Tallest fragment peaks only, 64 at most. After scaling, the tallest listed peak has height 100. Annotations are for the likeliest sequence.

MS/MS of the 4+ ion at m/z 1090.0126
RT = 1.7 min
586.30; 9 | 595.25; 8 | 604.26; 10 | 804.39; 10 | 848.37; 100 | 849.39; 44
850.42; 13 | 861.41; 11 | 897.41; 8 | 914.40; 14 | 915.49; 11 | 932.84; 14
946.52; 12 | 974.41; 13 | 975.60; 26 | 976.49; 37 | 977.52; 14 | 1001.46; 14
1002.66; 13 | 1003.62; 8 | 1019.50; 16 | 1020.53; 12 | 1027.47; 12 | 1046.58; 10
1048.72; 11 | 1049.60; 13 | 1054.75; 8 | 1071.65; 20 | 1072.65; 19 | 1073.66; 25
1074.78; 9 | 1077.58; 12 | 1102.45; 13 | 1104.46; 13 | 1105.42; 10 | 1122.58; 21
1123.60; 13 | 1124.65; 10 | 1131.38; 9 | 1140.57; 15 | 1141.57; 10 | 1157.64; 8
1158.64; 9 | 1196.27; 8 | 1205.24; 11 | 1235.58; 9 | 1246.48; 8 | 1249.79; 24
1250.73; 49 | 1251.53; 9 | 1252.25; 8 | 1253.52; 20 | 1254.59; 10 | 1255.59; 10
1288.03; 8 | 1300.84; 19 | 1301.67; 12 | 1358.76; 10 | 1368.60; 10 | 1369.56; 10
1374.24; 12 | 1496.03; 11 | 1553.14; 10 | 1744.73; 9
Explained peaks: 595.25: y5+, 848.37: y8+, 976.49: y9+, 1104.46: y10+, 1368.60: y12+, 975.60: y17++, 1300.84: y23++, 1374.24: y24++, 1553.14: y27++, 604.26: b6+, 914.40: b9+, 1027.47: b10+, 1140.57: b11+, 586.30: b6-H2O+, 897.41: b9-NH3+, 1122.58: y19++ or b11-H2O+, 849.39: y8+ M+1, 915.49: b9+ M+1, 977.52: y9+ M+1, 1105.42: y10+ M+1, 1141.57: b11+ M+1, 1369.56: y12+ M+1
Proposed peptide: QASVFAPNVLILDQNM[+15.9949]TPSAFFPSSYFTYQQPGVM[+15.9949]SADR
Conf.: 0.90
Modified residues: oxidation on M16 and oxidation on M35 | Formula: C196H290N48O61S2

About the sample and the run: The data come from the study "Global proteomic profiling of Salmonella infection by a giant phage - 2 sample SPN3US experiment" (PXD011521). Protease: trypsin. These spectra were measured on LTQ Orbitrap Velos. The fragment scans are low resolution (about ±0.5 m/z).